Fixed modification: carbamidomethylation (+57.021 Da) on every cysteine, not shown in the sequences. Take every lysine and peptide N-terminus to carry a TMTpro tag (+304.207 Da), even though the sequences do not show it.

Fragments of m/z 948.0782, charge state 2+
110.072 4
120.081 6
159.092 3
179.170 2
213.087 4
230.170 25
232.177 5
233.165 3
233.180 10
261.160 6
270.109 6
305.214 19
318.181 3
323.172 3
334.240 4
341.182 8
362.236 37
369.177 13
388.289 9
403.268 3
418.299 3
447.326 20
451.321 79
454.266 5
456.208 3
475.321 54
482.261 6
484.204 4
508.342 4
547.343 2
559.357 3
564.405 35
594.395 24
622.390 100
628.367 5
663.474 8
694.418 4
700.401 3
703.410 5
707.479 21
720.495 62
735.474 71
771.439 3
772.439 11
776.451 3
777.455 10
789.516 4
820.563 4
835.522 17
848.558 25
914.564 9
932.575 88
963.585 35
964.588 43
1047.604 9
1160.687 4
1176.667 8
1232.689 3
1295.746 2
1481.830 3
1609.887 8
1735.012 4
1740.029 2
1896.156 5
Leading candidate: GLFIIDPN[Deamidated]GVIK
Confidence: confident
Mods: deamidation on N8
Formula: C77[13C]14H149N15[15N]4O23
Calculated monoisotopic mass: 1894.1425 Da
Precursor mass error: -0.3 ppm
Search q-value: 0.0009
Protein: Thioredoxin-dependent peroxide reductase, mitochondrial (PRDX3, P30048)
Position in protein: 185-196
Neutral mass: 1894.142 Da
Identified fragments:
451.321 y1 +K
564.405 y2 +I
663.474 y3 +V
720.495 y4 +G
835.522 y5 +N[Deamidated]
932.575 y6 +P
1047.604 y7 +D
1160.687 y8 +I
362.236 b1 +G
475.321 b2 +L
622.390 b3 +F
735.474 b4 +I
848.558 b5 +I
963.585 b6 +D
1232.689 b9 +PN[Deamidated]G
334.240 a1
447.326 a2
594.395 a3
707.479 a4
820.563 a5
213.087 int DP
233.165 int LF-CO
261.160 int LF
270.109 int PN[Deamidated]G
369.177 int PN[Deamidated]GV
482.261 int PN[Deamidated]GVI
120.081 immonium F
305.214 whole tag
964.588 b6 isotope

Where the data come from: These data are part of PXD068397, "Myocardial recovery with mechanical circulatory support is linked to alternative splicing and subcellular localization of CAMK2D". Source organism: Homo sapiens. The enzyme used for digestion was trypsin. Measured on Q Exactive HF-X. These are deconvoluted peaks, so an ion of higher charge, the precursor included, can appear at its 1+ m/z.